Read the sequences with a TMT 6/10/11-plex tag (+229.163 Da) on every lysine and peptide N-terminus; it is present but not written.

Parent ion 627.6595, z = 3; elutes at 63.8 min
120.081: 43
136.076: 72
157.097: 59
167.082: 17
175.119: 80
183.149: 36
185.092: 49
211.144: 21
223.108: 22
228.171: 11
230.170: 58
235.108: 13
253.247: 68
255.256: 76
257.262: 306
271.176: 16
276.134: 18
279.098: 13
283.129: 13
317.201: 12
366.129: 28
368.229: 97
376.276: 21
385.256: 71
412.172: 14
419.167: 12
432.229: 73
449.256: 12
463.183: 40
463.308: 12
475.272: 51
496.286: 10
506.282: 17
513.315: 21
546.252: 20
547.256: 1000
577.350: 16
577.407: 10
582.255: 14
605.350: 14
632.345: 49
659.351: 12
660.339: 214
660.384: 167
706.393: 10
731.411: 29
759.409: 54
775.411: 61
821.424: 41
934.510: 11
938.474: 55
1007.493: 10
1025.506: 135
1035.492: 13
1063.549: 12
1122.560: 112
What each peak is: y1 +R 175.119, y3 +PI 385.256, y4 +Q 513.315, y5 +F 660.384, y6 +D 775.411, y7 +Y 938.474, y8 +S 1025.506, y9 +P 1122.560, b1 +S 317.201, b2 +D 432.229, b3 +D 547.256, b4 +I 660.339, b5 +V 759.409, y2-NH3 271.176, y3-NH3 368.229, y4-NH3 496.286, y8-H2O 1007.493, y11-NH3^2+ 659.351, a4 632.345, a5 731.411, internal PS-CO 157.097, internal PS-H2O 167.082, internal PI-CO 183.149, internal PS 185.092, internal PI 211.144, internal FQ 276.134, internal YD 279.098, internal SYD 366.129, internal PSYD 463.183, imm F 120.081, imm Y 136.076, intact tag 230.170
Hits:
- SDDIVPSYDFQPIR [0.99]
Formula: C82[13C]4H130N19[15N]O27
Calculated monoisotopic mass: 1879.9519 Da
Explained intensity: 77%
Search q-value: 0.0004

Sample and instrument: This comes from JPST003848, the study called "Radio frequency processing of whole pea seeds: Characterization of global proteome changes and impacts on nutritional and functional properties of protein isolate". Sampled organism(s): Lathyrus oleraceus subsp. oleraceus. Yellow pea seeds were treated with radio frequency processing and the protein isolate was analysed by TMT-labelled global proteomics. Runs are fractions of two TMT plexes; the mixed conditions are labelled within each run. Sample conditions: material: seed protein isolate. The proteins had been digested by trypsin. Acquisition was done on Q Exactive.